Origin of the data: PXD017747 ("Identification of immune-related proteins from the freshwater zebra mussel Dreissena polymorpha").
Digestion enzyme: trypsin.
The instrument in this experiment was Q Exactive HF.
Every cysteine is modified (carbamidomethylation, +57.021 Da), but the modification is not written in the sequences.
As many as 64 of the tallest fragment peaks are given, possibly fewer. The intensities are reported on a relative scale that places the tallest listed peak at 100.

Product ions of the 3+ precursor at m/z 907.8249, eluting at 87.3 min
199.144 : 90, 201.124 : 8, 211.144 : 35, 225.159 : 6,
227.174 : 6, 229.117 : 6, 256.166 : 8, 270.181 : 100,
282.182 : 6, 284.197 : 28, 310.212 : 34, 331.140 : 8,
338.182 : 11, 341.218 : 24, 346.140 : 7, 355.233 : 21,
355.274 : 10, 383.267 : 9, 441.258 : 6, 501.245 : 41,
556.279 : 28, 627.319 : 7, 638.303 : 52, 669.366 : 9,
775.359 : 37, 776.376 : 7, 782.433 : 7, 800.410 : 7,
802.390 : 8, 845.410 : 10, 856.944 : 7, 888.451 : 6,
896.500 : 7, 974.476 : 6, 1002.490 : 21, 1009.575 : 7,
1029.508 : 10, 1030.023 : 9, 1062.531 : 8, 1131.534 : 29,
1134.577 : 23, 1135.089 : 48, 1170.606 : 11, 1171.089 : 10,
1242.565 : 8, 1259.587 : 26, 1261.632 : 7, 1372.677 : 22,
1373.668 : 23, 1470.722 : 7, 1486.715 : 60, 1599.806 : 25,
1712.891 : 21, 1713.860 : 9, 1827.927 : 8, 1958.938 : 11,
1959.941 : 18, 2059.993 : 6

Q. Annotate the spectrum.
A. {"270.181": "b3", "199.144": "b2", "1486.715": "y11", "638.303": "y4", "501.245": "y3", "775.359": "y5", "211.144": "internal PI", "310.212": "internal PIV", "1131.534": "y8", "556.279": "internal PIVMD", "284.197": "internal VAI", "1259.587": "y9", "1599.806": "y12", "341.218": "internal LLN", "1134.577": "y18²⁺", "1372.677": "y10", "1002.490": "y7", "1712.891": "y13", "355.233": "internal VAIA", "1959.941": "y15 iso1", "338.182": "y2", "1958.938": "y15", "1029.508": "y16²⁺", "669.366": "internal PIVMDL", "383.267": "b4", "201.124": "internal DL-CO", "1242.565": "y9-NH3", "256.166": "internal AIA", "1827.927": "y14", "800.410": "y12²⁺", "346.140": "internal VMD", "856.944": "y13²⁺", "1009.575": "b10", "227.174": "internal LL", "888.451": "y6", "282.182": "internal IAP", "229.117": "internal DL"}

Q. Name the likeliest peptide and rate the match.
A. VVAIAPIVMDLLNLQENLHHYYR
Confidence: 99%